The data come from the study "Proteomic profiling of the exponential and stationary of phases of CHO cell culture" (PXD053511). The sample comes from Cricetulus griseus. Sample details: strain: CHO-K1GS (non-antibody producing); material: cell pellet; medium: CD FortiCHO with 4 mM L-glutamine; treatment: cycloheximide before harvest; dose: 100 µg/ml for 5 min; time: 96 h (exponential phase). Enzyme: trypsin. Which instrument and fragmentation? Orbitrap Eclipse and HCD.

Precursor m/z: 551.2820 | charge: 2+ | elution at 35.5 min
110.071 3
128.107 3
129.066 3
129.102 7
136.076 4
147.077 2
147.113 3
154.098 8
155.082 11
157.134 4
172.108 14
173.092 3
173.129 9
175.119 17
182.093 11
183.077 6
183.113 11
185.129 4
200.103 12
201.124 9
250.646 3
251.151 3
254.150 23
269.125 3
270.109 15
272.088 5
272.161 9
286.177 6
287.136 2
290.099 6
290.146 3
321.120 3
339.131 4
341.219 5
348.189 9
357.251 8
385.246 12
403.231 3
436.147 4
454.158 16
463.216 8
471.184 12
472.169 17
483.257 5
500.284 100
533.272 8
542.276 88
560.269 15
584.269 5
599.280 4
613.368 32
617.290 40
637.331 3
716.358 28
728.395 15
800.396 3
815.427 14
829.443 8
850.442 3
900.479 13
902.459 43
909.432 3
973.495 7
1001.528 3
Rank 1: QASSDIPLDR 0.99
PTMs: none | Monoisotopic mass: 1100.5462 Da | Error: +2.9 ppm | Precursor neutral mass: 1100.549 Da | Order not shown by the fragments: none
Marked peaks:
y4+ 500.284
p-H2O++ 542.276
y8+ 902.459
y5+ 613.368
y1+ 175.119
b5-NH3+ 472.169
b3-NH3+ 270.109
y6+ 728.395
a2+ 172.108
y7+ 815.427
b5-H2O+ 471.184
b2+ 200.103
b2-H2O+ 182.093
y9+ 973.495
int SSD 290.099
b2-NH3+ 183.077
int SSD-H2O 272.088
y4-NH3+ 483.257
b6-H2O+ 584.269
y3+ 403.231
b3-H2O+ 269.125
y2+ 290.146
b9-H2O+ 909.432
b3+ 287.136